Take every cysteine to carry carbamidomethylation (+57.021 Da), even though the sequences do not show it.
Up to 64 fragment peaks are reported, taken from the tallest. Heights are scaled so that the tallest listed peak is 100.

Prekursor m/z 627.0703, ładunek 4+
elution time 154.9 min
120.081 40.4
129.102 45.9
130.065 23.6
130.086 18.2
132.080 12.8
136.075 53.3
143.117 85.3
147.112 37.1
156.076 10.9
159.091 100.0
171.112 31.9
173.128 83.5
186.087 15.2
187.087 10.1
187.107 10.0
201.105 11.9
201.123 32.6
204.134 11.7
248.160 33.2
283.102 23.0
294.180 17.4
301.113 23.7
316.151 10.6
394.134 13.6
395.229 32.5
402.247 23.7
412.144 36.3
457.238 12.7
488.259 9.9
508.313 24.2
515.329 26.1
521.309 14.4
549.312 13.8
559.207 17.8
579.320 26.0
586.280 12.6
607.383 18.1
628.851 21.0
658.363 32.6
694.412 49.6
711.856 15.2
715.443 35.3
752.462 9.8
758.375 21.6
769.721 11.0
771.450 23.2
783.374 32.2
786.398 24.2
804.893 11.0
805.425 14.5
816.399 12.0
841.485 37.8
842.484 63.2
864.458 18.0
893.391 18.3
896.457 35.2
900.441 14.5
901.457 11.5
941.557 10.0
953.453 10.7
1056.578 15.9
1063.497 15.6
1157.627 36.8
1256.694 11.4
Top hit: GLSIDKDGNYWVTDVALHQVFK
Est. probability: 0.99
Alternatives: n/a
Matched intensity: 53% | Bonds covered: 14 of 21 | Stretches of unproven order: G1-L2, S3-G8, Q19-V20
Fragment matches:
immonium W	159.091
a2	143.117
internal LS-CO	173.128
y7	842.484
immonium Y	136.075
y1-H2O	129.102
immonium F	120.081
y1	147.112
y10	1157.627
internal LS	201.123
y5	658.363
b2	171.112
y10 2+	579.320
b8	786.398
y6	771.450
y11 2+	628.851
y1-NH3	130.086
y2	294.180
y9	1056.578
b10	1063.497
b9	900.441
y4	521.309
y11	1256.694
internal SID	316.151
y8	941.557

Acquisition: Organism(s): Homo sapiens. Recorded for this sample: material: conditioned medium (secretome); treatment: normoxia (21% oxygen); time: 24 h; medium: serum-free DMEM; method: SILAC (heavy R10/K8 and light R0/K0, mixed 1:1); silac mix: bone tropic heavy, parental light. Fragmented by HCD.